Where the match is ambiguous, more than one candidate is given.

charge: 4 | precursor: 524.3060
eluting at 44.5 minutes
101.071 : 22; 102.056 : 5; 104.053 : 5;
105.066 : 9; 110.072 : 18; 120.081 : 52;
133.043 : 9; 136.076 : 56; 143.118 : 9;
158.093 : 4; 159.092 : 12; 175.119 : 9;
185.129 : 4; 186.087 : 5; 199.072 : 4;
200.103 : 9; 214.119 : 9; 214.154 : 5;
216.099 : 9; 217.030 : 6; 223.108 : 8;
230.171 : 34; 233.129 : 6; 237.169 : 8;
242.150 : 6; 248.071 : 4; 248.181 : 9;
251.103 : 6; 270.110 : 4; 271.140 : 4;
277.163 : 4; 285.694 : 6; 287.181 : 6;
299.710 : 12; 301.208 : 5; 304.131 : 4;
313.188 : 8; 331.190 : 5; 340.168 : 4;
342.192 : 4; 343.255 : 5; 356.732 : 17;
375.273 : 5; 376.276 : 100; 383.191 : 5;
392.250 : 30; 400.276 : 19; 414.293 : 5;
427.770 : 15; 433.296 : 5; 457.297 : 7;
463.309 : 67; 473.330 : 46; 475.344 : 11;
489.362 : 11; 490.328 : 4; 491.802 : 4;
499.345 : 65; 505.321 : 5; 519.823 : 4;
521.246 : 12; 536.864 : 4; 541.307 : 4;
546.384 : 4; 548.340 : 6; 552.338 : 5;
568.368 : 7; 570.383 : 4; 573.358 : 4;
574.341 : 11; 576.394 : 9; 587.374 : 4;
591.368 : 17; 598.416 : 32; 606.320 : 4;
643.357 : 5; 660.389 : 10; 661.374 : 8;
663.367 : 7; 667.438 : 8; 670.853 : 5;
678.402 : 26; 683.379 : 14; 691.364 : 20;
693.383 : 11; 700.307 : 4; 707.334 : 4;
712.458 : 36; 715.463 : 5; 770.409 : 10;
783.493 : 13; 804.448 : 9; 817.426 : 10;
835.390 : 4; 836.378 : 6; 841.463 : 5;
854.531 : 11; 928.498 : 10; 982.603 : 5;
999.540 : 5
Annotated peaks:
101.071  immonium Q
136.076  immonium Y
158.093  internal NA-CO
185.129  internal LA
186.087  internal NA
200.103  internal AQ
214.119  internal VN
214.154  internal QL-CO
216.099  internal SQ
223.108  internal SY-CO
230.171  whole tag
242.150  internal QL
251.103  internal SY
271.140  internal AAQ
287.181  y3-H2O++
301.208  b1
313.188  internal VVN
331.190  y4-NH3++
376.276  y1
400.276  b2
463.309  y2
499.345  b3
573.358  y3-H2O
574.341  y3-NH3
591.368  y3
598.416  b4
660.389  y4-H2O
661.374  y4-NH3
678.402  y4
712.458  b5
783.493  b6
841.463  y5
854.531  b7
928.498  y6
999.540  y7
Potential peptides:
1) (tmt)-AVVVNAAQLASYSQSK(tmt) (0.99)
Modified residues: a TMT 6/10/11-plex tag on the N-terminus and a TMT 6/10/11-plex tag on K16
Elemental formula: C87[13C]8H158N22[15N]2O28
Theoretical neutral mass: 2093.1886 Da
Matched intensity: 53%
Backbone bonds with an ion: 14 of 15
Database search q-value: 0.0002
From protein: Mitochondrial 2-oxoglutarate/malate carrier protein (Slc25a11, P97700)
Protein positions: 191-206
Taxon: Rattus norvegicus
Measured neutral mass: 2093.195 Da
Residues the ladder does not order: Q8-L9

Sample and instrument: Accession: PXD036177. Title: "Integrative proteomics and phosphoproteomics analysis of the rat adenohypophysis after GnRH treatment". Sampled organism(s): Rattus norvegicus. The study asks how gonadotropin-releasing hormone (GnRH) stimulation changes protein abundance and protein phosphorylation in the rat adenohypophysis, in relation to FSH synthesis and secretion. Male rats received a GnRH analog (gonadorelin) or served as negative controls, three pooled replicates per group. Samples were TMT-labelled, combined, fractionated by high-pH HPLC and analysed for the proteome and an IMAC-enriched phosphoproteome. Proteolysis: trypsin. The peptide ions were fragmented by HCD; the mass spectrometer was Q Exactive HF.